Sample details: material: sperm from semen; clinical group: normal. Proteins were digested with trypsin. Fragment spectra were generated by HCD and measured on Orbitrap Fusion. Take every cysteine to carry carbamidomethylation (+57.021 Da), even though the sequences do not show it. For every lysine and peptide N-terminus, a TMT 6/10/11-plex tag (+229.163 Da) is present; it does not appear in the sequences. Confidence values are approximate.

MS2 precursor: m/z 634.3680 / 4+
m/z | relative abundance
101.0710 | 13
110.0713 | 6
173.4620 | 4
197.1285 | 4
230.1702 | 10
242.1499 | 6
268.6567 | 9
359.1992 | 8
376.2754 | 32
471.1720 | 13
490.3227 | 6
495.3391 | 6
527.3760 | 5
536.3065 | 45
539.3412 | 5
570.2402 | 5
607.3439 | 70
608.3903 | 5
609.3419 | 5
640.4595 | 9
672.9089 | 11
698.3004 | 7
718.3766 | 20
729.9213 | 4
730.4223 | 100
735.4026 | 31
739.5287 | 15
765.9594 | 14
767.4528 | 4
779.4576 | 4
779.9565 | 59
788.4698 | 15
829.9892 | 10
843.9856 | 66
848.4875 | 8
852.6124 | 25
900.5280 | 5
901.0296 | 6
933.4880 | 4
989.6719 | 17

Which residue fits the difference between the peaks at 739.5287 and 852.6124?
Observed 113.0837, residue mass 113.0841, matched to leucine or isoleucine (L/I).

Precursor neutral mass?
Applying (m/z − 1.00728) × 4 yields 2533.443 Da.

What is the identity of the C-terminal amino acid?
Residue: lysine (K).

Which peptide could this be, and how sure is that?
LLALVIHPEEDVQIQACK
Estimated confidence: 99%
Other possibilities: none in contention

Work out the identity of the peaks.
730.42 (b11^2+), 607.34 (y3), 843.99 (b13^2+), 779.96 (b12^2+), 536.31 (y2), 376.28 (y1), 735.40 (y4), 852.61 (b6), 718.38 (y4-NH3), 989.67 (b7), 739.53 (b5), 101.07 (imm(Q)), 471.17 (int. PEED), 672.91 (b10^2+), 230.17 (whole tag), 268.66 (y2^2+), 640.46 (b4), 848.49 (y5), 698.30 (int. PEEDVQ), 495.34 (b7^2+), 110.07 (imm(H)), 242.15 (int. QI), 901.03 (b14^2+ iso1), 570.24 (int. PEEDV), 527.38 (b3), 608.39 (b9^2+), 900.53 (b14^2+)

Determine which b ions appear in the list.
b3, b4, b5, b6, b7, b9, b10, b11, b12, b13 and b14.

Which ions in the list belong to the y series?
y1, y2, y3, y4 and y5.

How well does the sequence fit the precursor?
Referenced to the computed m/z of 634.3659, the error is +3.4 ppm.